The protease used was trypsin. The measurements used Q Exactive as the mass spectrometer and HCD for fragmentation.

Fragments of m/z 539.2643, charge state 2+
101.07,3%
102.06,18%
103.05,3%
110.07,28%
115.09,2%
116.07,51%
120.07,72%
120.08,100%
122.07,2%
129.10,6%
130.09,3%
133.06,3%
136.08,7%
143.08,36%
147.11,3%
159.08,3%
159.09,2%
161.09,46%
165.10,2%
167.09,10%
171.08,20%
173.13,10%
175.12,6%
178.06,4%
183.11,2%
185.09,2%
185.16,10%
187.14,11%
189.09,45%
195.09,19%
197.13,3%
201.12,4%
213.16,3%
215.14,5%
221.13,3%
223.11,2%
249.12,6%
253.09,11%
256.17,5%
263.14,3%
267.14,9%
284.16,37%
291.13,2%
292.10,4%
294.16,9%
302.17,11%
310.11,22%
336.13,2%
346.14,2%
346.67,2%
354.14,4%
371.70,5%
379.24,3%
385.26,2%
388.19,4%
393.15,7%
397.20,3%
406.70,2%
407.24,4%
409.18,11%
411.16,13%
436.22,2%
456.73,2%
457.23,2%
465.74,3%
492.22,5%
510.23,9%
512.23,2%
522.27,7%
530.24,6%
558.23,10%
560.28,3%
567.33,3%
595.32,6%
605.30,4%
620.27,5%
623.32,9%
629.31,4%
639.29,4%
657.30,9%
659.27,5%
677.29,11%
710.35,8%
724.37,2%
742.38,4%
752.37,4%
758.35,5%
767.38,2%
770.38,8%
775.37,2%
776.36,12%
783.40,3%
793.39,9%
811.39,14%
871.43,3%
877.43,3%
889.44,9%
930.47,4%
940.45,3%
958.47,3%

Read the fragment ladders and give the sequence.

With a charge of 2+, the precursor at m/z 539.2643 amounts to 1076.514 Da as a neutral molecule.

Series: y; read from: C-terminus; start: water plus a proton (19.018):
y1 120.07: +101.05 = T
y2 267.14: +147.07 = F
y? 620.27: +353.13 = unidentified residues
y? 677.29: +57.02 = G
y? 776.36: +99.07 = V
y? 889.44: +113.08 = L/I
Delta (MH+ - last y): 188.08 = a mass that would fit G + M, or S + T

b ladder, starting at 1.007 for a proton, read from the N-terminus:
b2 189.09: +188.08 = a mass that would fit S + T
b3 302.17: +113.08 = L/I
b? 595.32: +293.15 = a mass that would fit H + R
b? 710.35: +115.03 = D
b? 811.39: +101.04 = T
b? 958.47: +147.08 = F
MH+ less water exceeds the last b ion by 101.04, corresponding to T

Across the two ladders, b 595.32 to the complement of y 620.27: 137.06 = H

So far the sequence reads [188.08]LVGHDTFT, with masses in place of the unread parts. L = Leu or Ile.

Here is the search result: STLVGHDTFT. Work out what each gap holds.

188.08 = ST (calculated 188.080)
Total: 1076.514 Da calculated, 1076.514 Da from the precursor.

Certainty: firm, 99%
Identified fragments: 120.08: imm. F, 120.07: y1, 161.09: a2, 189.09: b2, 284.16: b3-H2O, 110.07: imm. H, 310.11: internal GHD, 171.08: b2-H2O, 195.09: internal GH, 102.06: y1-H2O, 811.39: b8, 411.16: internal GHDT, 776.36: y7, 677.29: y6, 409.18: internal VGHD, 253.09: internal HD, 187.14: internal TL-CO, 302.17: b3, 185.16: internal LV-CO, 167.09: internal GH-CO, 793.39: b8-H2O, 267.14: y2, 294.16: internal VGH, 889.44: y8, 710.35: b7, 249.12: y2-H2O, 595.32: b6, 215.14: internal TL, 620.27: y5, 758.35: y7-H2O, 659.27: y6-H2O, 407.24: internal LVGH, 354.14: internal HDT, 930.47: a9, 397.20: b8-H2O++, 567.33: a6, 958.47: b9, 197.13: internal TL-H2O, 940.45: b9-H2O, 871.43: y8-H2O, 213.16: internal LV, 783.40: a8, 346.67: b7-H2O++, 436.22: y8-H2O++, 336.13: internal HDT-H2O